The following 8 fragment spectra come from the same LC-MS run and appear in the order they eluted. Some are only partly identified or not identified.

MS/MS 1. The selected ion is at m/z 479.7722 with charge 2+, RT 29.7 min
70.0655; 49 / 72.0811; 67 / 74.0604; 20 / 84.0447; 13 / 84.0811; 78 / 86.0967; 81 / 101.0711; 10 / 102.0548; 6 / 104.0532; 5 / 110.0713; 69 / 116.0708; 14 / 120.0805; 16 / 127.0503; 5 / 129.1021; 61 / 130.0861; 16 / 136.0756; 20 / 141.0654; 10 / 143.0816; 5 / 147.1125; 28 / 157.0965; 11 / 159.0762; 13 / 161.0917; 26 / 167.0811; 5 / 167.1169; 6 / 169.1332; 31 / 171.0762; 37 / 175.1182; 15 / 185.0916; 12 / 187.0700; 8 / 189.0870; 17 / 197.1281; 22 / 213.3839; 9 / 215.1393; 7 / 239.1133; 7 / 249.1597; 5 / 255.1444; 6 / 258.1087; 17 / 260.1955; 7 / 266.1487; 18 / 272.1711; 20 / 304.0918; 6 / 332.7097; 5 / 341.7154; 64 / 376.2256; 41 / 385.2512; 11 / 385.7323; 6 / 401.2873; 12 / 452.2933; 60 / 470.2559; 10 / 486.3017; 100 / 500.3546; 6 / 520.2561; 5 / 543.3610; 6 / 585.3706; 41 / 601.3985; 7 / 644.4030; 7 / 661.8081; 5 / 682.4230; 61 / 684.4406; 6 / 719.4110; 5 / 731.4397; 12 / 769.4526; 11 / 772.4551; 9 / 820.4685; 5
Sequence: TSSPVTIPR via the M+1 peak
Assignment confidence: 99%
Assigned peaks: 70.0655 = immonium P; 72.0811 = immonium V; 74.0604 = a1; 86.0967 = immonium L/I; 157.0965 = internal SP-CO; 161.0917 = a2; 167.0811 = internal SP-H2O; 169.1332 = internal PV-CO; 171.0762 = b2-H2O; 175.1182 = y1; 185.0916 = internal SP; 189.0870 = b2; 197.1281 = internal PV; 215.1393 = internal TI; 255.1444 = y2-NH3; 258.1087 = b3-H2O; 272.1711 = y2; 332.7097 = y6-H2O++; 341.7154 = y6++; 376.2256 = y7-H2O++; 385.2512 = y3; 486.3017 = y4; 585.3706 = y5; 682.4230 = y6; 769.4526 = y7

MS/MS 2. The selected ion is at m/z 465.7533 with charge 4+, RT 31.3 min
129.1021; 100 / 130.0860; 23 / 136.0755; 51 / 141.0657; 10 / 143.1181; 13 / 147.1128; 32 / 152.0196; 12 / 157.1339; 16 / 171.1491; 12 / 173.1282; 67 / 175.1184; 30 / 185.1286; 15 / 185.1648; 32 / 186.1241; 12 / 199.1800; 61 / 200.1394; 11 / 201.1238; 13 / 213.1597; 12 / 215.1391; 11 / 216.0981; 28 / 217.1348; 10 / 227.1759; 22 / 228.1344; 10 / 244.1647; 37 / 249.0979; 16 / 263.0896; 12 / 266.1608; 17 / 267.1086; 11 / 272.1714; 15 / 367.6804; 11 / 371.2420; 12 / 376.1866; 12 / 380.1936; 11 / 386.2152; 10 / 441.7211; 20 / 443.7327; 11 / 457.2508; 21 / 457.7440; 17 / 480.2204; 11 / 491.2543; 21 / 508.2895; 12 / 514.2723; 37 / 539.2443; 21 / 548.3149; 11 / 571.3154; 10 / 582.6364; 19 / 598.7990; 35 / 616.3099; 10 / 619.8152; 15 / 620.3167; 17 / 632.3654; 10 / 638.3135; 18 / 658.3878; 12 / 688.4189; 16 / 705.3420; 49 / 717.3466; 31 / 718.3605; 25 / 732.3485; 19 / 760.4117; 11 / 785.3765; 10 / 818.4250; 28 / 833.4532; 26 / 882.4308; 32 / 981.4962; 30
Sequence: LIEHKPMKPFVYNDK via the M+1 peak
Assignment confidence: 50%
Other possibilities: LLEHKPMKPFVYNDK via the M+1 peak - 50%
Mass alone cannot separate the I and L versions.
Assigned peaks (first sequence): 129.1021 = y1-H2O; 130.0860 = y1-NH3; 136.0755 = immonium Y; 147.1128 = y1; 199.1800 = a2; 227.1759 = b2; 376.1866 = y3; 380.1936 = internal IEH; 441.7211 = y7++; 508.2895 = internal IEHK; 539.2443 = y4; 582.6364 = y14+++; 619.8152 = y10++; 620.3167 = y10++ isotope; 638.3135 = y5; 785.3765 = y6; 882.4308 = y7

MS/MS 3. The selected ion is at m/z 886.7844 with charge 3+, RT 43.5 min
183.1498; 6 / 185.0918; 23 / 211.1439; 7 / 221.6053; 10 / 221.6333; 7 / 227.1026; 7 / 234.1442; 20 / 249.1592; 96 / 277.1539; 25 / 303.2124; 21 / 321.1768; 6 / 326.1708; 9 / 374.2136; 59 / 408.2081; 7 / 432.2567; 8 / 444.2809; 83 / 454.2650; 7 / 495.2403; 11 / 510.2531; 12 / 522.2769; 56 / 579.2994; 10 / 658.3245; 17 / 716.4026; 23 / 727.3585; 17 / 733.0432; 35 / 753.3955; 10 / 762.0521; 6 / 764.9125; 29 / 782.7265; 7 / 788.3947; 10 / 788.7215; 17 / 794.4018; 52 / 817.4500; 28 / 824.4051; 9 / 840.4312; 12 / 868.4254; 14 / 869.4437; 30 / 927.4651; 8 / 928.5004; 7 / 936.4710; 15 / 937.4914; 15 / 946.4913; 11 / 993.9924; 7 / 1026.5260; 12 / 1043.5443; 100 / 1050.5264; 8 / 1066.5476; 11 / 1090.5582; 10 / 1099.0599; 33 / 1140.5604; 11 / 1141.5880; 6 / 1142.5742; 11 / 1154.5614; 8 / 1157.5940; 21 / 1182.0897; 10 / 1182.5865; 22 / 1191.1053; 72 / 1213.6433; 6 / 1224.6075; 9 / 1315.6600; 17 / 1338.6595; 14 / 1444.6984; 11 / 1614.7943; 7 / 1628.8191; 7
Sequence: YLPSPIDKDAIEGTNPETGQVEKR via the M+1 peak
Assignment confidence: 99%
Assigned peaks: 183.1498 = internal LP-CO; 185.0918 = internal PS; 211.1439 = internal LP; 227.1026 = internal PE; 249.1592 = a2; 277.1539 = b2; 303.2124 = y2; 326.1708 = internal PID; 432.2567 = y3; 454.2650 = internal PIDK; 510.2531 = internal PSPID; 522.2769 = y9++; 579.2994 = y10++; 658.3245 = y12++; 716.4026 = y6; 762.0521 = y21+++; 794.4018 = y22+++; 817.4500 = y7; 927.4651 = y17-H2O++; 936.4710 = y17++; 946.4913 = y8; 993.9924 = y18++; 1026.5260 = y9-NH3; 1043.5443 = y9; 1050.5264 = y19++; 1090.5582 = y20-NH3++; 1099.0599 = y20++; 1140.5604 = y10-NH3; 1142.5742 = y21++; 1157.5940 = y10; 1182.0897 = y22-H2O++; 1182.5865 = y22-NH3++; 1191.1053 = y22++; 1213.6433 = b11; 1315.6600 = y12; 1444.6984 = y13; 1614.7943 = b15; 1628.8191 = y15

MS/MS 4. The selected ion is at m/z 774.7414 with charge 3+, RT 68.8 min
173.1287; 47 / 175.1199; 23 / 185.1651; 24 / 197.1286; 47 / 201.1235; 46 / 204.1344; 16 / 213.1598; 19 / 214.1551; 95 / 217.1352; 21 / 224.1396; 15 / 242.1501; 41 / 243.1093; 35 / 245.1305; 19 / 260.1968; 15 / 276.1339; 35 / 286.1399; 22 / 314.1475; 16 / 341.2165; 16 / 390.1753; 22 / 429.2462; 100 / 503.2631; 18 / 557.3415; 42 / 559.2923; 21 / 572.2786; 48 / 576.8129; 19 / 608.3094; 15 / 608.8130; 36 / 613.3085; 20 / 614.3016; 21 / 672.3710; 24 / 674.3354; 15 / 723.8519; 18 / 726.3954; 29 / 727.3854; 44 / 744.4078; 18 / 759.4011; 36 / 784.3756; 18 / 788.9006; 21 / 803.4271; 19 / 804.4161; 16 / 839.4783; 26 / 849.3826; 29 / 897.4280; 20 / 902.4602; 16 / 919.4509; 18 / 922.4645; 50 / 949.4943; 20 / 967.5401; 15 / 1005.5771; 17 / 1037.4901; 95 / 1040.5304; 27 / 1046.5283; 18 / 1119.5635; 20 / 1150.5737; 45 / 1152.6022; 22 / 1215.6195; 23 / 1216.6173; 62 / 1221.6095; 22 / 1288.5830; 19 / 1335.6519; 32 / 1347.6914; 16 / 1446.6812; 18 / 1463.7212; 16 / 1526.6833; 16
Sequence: QIFQNLIQNAIDYSDKPQGK via the M+2 peak
Assignment confidence: 99%
Assigned peaks: 204.1344 = y2; 214.1551 = a2; 224.1396 = b2-H2O; 242.1501 = b2; 243.1093 = internal QN; 276.1339 = internal FQ; 314.1475 = internal QNA; 341.2165 = internal NLI; 390.1753 = internal FQN; 429.2462 = y4; 503.2631 = internal IFQN; 557.3415 = y5; 613.3085 = b5-H2O; 672.3710 = y6; 723.8519 = y13-NH3++; 726.3954 = b6-H2O; 744.4078 = b6; 759.4011 = y7; 788.9006 = y14++; 839.4783 = b7-H2O; 902.4602 = y16++; 922.4645 = y8; 967.5401 = b8-H2O; 1037.4901 = y9; 1150.5737 = y10; 1221.6095 = y11; 1335.6519 = y12; 1446.6812 = y13-NH3; 1463.7212 = y13

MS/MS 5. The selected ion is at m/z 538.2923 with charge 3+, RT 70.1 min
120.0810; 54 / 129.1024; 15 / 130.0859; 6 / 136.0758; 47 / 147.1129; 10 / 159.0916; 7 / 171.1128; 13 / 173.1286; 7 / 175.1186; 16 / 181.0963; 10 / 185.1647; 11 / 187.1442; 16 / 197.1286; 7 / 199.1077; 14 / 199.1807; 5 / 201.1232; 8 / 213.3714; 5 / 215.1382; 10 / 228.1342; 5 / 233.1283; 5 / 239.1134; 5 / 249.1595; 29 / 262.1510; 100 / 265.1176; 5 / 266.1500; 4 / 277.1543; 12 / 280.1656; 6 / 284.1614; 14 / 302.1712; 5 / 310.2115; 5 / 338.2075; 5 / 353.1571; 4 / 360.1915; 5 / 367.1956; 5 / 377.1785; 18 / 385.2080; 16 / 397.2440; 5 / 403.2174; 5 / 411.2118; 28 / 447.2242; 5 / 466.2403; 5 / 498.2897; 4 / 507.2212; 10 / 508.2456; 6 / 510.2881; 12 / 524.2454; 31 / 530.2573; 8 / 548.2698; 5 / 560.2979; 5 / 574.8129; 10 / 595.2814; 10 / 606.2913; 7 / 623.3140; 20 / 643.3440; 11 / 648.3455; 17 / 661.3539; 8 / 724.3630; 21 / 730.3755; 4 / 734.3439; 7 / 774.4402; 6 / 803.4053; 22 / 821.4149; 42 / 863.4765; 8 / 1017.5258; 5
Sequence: LYTSITIPTVFN(+0.98)SR
Assignment confidence: 99%
Assigned peaks: 120.0810 = immonium F; 136.0758 = immonium Y; 171.1128 = internal PT-CO; 173.1286 = internal SI-CO; 175.1186 = y1; 181.0963 = internal PT-H2O; 187.1442 = internal IT-CO; 197.1286 = internal IT-H2O; 199.1077 = internal PT; 201.1232 = internal SI; 215.1382 = internal IT; 249.1595 = a2; 262.1510 = y2; 265.1176 = internal YT; 277.1543 = b2; 284.1614 = internal TSI-H2O; 302.1712 = internal TSI; 360.1915 = b3-H2O; 377.1785 = y3; 403.2174 = internal TSIT; 411.2118 = y7++; 447.2242 = b4-H2O; 507.2212 = y4-NH3; 524.2454 = y4; 574.8129 = y10++; 606.2913 = y5-NH3; 623.3140 = y5; 661.3539 = b6-H2O; 724.3630 = y6; 774.4402 = b7-H2O; 803.4053 = y7-H2O; 821.4149 = y7

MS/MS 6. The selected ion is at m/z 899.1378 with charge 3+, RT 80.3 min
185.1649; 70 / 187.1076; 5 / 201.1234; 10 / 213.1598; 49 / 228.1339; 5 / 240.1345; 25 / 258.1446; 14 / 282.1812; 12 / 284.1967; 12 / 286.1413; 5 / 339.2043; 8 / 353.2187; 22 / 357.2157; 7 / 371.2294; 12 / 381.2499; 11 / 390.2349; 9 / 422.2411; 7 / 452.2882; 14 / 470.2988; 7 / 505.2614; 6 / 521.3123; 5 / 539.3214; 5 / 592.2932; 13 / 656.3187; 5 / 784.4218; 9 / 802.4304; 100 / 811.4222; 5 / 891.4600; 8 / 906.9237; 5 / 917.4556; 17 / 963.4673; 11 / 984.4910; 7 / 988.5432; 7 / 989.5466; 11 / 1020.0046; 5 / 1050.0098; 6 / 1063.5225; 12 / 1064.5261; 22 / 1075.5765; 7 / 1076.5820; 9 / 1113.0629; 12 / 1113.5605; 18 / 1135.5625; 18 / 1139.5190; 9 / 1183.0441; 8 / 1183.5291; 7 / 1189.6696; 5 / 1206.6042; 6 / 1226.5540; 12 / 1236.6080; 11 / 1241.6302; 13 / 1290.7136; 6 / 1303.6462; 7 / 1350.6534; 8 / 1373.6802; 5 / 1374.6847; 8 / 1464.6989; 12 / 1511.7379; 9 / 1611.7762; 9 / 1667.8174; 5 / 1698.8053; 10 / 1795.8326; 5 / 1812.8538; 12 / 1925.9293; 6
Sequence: LVASVVSILNSFNNTAFDPLSDKDK via the M+1 peak
Assignment confidence: 99%
Assigned peaks: 185.1649 = a2; 187.1076 = y3-NH3++; 201.1234 = internal SI; 213.1598 = b2; 228.1339 = internal LN; 240.1345 = internal VAS-H2O; 258.1446 = internal VAS; 284.1967 = b3; 353.2187 = b4-H2O; 357.2157 = internal VASV; 371.2294 = b4; 390.2349 = y3; 452.2882 = b5-H2O; 470.2988 = b5; 505.2614 = y4; 592.2932 = y5; 784.4218 = y7-H2O; 802.4304 = y7; 906.9237 = y16++; 917.4556 = y8; 963.4673 = y17++; 1020.0046 = y18++; 1063.5225 = y19++; 1064.5261 = y9; 1113.0629 = y20++; 1113.5605 = y20++ isotope; 1135.5625 = y10; 1236.6080 = y11; 1241.6302 = y23++; 1350.6534 = y12; 1464.6989 = y13; 1611.7762 = y14; 1698.8053 = y15; 1812.8538 = y16; 1925.9293 = y17

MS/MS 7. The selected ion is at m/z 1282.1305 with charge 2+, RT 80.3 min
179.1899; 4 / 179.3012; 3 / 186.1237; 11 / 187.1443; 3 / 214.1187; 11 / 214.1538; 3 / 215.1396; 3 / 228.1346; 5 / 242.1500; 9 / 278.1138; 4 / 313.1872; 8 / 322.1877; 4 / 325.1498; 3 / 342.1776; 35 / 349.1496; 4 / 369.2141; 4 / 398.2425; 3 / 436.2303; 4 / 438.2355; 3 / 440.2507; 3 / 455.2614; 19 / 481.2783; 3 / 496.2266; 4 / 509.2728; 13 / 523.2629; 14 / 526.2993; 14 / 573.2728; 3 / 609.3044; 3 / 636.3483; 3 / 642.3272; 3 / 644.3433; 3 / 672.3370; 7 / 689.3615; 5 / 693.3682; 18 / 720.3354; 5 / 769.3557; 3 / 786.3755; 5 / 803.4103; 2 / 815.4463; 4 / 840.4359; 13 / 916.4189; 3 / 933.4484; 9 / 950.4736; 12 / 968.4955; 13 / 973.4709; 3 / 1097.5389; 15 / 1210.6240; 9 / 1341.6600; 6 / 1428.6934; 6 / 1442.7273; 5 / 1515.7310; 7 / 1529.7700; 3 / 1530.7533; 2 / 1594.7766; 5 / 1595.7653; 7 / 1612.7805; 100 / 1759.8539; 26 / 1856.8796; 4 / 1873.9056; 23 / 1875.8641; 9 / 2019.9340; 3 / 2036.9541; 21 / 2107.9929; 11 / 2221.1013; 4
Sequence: NVQLAYNFPSSMIEQFGLSNFR via the M+1 peak
Assignment confidence: 99%
Assigned peaks: 186.1237 = a2; 214.1187 = b2; 214.1538 = internal QL-CO; 228.1346 = internal VQ; 242.1500 = internal QL; 278.1138 = internal YN; 313.1872 = internal QLA; 322.1877 = y2; 325.1498 = b3-NH3; 342.1776 = b3; 349.1496 = internal AYN; 436.2303 = y3; 438.2355 = b4-NH3; 455.2614 = b4; 509.2728 = b5-NH3; 523.2629 = y4; 526.2993 = b5; 636.3483 = y5; 672.3370 = b6-NH3; 689.3615 = b6; 693.3682 = y6; 786.3755 = b7-NH3; 803.4103 = b7; 840.4359 = y7; 933.4484 = b8-NH3; 950.4736 = b8; 968.4955 = y8; 1097.5389 = y9; 1210.6240 = y10; 1341.6600 = y11; 1428.6934 = y12; 1515.7310 = y13; 1595.7653 = y14-NH3; 1612.7805 = y14; 1759.8539 = y15; 1856.8796 = y16-NH3; 1873.9056 = y16; 2019.9340 = y17-NH3; 2036.9541 = y17; 2107.9929 = y18

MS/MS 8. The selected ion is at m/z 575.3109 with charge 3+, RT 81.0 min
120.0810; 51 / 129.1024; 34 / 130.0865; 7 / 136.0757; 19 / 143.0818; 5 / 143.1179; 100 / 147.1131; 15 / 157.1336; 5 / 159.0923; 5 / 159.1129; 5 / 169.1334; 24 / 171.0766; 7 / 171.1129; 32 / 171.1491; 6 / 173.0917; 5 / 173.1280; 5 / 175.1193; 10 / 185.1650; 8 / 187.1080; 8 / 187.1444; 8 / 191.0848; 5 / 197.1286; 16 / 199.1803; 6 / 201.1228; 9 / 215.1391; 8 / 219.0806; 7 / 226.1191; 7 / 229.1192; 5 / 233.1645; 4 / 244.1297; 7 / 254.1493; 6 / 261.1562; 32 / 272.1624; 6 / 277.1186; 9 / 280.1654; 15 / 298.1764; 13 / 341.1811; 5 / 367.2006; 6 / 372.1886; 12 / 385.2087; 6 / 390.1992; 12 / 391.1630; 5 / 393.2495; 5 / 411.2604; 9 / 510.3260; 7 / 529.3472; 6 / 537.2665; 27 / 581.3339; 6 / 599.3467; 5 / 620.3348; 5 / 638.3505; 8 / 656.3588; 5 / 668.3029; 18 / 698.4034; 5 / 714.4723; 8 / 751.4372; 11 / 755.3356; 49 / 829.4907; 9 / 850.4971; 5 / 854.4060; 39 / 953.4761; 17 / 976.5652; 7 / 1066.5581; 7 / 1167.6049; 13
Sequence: GITSPVTLVVSMFENK via the M+2 peak
Assignment confidence: 99%
Assigned peaks: 120.0810 = immonium F; 129.1024 = y1-H2O; 130.0865 = y1-NH3; 143.1179 = a2; 147.1131 = y1; 159.1129 = internal VS-CO; 169.1334 = internal PV-CO; 171.1129 = b2; 173.1280 = internal VT-CO; 187.1080 = internal VS; 187.1444 = internal IT-CO; 191.0848 = internal SM-CO; 197.1286 = internal PV; 201.1228 = internal VT; 215.1391 = internal IT; 219.0806 = internal SM; 244.1297 = y2-NH3; 254.1493 = b3-H2O; 261.1562 = y2; 272.1624 = b3; 277.1186 = internal FE; 280.1654 = internal PVT-H2O; 298.1764 = internal PVT; 341.1811 = b4-H2O; 372.1886 = y3-H2O; 385.2087 = internal TSPV; 390.1992 = y3; 391.1630 = internal FEN; 411.2604 = internal PVTL; 510.3260 = internal PVTLV; 537.2665 = y4; 638.3505 = b7-H2O; 656.3588 = b7; 668.3029 = y5; 751.4372 = b8-H2O; 755.3356 = y6; 850.4971 = b9-H2O; 854.4060 = y7; 953.4761 = y8; 1066.5581 = y9; 1167.6049 = y10

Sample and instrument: Organism: Maribacter sp. MAR_2009_72. The study asks how particle-associated Maribacter strains degrade laminarin without a canonical polysaccharide utilization locus. Maribacter sp. MAR_2009_72 was grown on limiting casamino acids alone or with added laminarin, glucose or galactose, in triplicate cultures, and whole-cell proteomes were compared. Cells pelleted, bead-beating lysis, short SDS-PAGE run, in-gel trypsin digestion, C18 desalting; EASY-nLC 1200 with self-packed C18 column, 85 min gradient, Q Exactive HF data-dependent top 15 acquisition, label-free quantification. The sample: strain: MAR_2009_72 (DSM 29384); material: cells; medium: HaHa_100V with 0.3 g/L casamino acids; treatment: galactose; dose: 2 g/L; time: harvest at OD600 0.25. The sample was digested using trypsin. Instrument used: Q Exactive HF. Fragmentation used: HCD.